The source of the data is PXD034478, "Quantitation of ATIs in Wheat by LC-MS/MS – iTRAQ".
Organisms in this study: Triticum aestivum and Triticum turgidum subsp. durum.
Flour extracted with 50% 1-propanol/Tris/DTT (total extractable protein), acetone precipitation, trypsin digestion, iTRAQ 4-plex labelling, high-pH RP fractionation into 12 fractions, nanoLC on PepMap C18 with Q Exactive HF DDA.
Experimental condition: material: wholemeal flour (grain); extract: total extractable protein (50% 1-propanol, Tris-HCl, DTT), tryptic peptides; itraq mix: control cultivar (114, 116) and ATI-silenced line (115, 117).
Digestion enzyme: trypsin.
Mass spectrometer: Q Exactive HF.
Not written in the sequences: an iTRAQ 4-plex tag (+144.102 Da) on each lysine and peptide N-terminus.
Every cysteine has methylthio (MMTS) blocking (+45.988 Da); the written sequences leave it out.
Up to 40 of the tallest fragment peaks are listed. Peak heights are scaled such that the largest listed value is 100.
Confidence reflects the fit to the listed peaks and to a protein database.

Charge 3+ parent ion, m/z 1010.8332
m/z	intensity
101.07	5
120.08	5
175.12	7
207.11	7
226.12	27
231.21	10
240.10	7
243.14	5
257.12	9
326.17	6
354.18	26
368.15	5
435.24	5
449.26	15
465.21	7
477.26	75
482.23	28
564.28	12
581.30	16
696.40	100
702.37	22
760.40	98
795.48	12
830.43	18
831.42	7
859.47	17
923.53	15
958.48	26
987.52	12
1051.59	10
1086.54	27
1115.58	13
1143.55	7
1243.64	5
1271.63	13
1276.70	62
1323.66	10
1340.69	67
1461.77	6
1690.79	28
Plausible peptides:
#1 FGQPQQQQGQSFGQPQQQVPVEIM[Oxidation]R: 99%
Molecular formula: C128[13C]3H204N39[15N]O41S | Monoisotopic mass: 3029.4899 Da | Mass error: -4.0 ppm | Bond coverage: 16 of 24 | Residues the ladder does not order: F1-Q3, P4-Q5, S11-Q14, P20-V21, I23-M24
Interpreted peaks:
m/z 696.40: y6-CH4SO
m/z 760.40: y6
m/z 477.26: b3
m/z 1340.69: y11
m/z 1276.70: y11-CH4SO
m/z 482.23: int. QPQQ
m/z 1690.79: b14
m/z 1086.54: b8
m/z 226.12: int. QP
m/z 958.48: b7
m/z 354.18: int. QPQ
m/z 702.37: b5
m/z 830.43: b6
m/z 859.47: y7
m/z 581.30: int. PQQQV
m/z 923.53: y8-CH4SO
m/z 449.26: a3
m/z 1271.63: b10
m/z 1115.58: y9
m/z 987.52: y8
m/z 564.28: y4
m/z 1323.66: y11-NH3
m/z 257.12: int. QQ
m/z 1143.55: b9
m/z 175.12: y1
m/z 1461.77: y13-CH4SO
m/z 120.08: imm F
m/z 1243.64: y10
m/z 101.07: imm Q
m/z 435.24: y3